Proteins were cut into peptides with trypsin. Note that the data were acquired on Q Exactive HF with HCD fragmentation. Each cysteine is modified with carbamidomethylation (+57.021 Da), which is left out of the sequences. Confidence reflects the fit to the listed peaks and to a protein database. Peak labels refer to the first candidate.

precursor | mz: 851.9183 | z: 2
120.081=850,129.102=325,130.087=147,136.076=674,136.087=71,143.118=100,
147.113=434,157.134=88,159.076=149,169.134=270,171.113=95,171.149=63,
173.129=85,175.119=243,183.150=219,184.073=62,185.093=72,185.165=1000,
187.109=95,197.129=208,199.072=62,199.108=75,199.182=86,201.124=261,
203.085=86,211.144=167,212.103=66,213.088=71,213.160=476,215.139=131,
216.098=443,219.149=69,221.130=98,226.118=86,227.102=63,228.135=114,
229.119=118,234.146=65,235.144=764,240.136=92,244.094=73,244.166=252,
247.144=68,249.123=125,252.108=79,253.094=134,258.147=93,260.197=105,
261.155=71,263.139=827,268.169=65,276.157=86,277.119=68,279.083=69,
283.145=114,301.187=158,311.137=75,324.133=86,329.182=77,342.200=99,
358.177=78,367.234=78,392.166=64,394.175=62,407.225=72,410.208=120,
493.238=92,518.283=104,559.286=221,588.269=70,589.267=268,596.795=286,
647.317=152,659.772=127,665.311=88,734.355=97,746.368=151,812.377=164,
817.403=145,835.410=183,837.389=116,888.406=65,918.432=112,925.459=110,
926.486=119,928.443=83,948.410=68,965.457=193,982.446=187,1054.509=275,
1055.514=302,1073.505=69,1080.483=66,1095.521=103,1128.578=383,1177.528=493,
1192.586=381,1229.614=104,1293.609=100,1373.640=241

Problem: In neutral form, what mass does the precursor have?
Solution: The value is 1701.822 Da, the product of (m/z − 1.00728) and 2.

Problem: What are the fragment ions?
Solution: {"120.081": "Imm-F", "129.102": "y1-H2O", "130.087": "y1-NH3", "136.076": "Imm-Y", "147.113": "y1", "235.144": "a2", "258.147": "y2-H2O", "263.139": "b2", "276.157": "y2", "410.208": "b3", "493.238": "b4-H2O", "518.283": "y4", "588.269": "y10-NH3^2", "596.795": "y10^2", "647.317": "y5", "734.355": "y6", "817.403": "y7-H2O", "835.410": "y7", "982.446": "y8", "1095.521": "y9", "1128.578": "y10-CH4SO", "1192.586": "y10", "1293.609": "y11"}

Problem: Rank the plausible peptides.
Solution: VYFTPLM[Oxidation]TSEELEK - very strong